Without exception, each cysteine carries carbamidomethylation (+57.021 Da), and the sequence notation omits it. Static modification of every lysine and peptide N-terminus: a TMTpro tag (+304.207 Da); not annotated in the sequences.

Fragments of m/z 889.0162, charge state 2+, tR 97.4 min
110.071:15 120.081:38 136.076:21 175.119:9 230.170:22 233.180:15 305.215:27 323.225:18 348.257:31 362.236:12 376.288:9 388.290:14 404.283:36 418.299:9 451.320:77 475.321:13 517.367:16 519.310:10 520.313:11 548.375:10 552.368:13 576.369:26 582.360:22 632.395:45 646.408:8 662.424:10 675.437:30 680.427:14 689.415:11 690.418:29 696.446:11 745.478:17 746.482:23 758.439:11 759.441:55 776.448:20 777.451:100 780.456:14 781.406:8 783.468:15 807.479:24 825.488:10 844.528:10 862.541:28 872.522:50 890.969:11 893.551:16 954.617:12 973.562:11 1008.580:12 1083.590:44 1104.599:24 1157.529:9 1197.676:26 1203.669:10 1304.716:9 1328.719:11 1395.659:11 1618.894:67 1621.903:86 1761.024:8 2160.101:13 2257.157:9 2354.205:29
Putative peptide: GLTVMFEIMK (99%)
Modifications: only the fixed ones | Monoisotopic mass: 1776.0175 Da | Precursor error: +0.2 ppm | Intensity explained: 18%
Fragment assignments: 451.32 = y1, 120.08 = F immonium, 675.44 = b4, 305.22 = tag ion, 576.37 = b3, 582.36 = y2, 475.32 = b2, 362.24 = b1, 548.38 = a3

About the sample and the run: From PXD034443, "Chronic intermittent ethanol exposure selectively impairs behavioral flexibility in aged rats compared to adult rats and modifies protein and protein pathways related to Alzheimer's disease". The specimen is from Rattus norvegicus. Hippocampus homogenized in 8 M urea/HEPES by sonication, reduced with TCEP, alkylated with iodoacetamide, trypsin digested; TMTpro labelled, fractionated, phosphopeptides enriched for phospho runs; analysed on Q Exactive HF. Recorded for this sample: material: hippocampus; time: aged (70 weeks old at start); tmt mix: ethanol gavage and water gavage rats; fraction: 20. Proteins were proteolysed with trypsin. The instrument used was Q Exactive HF.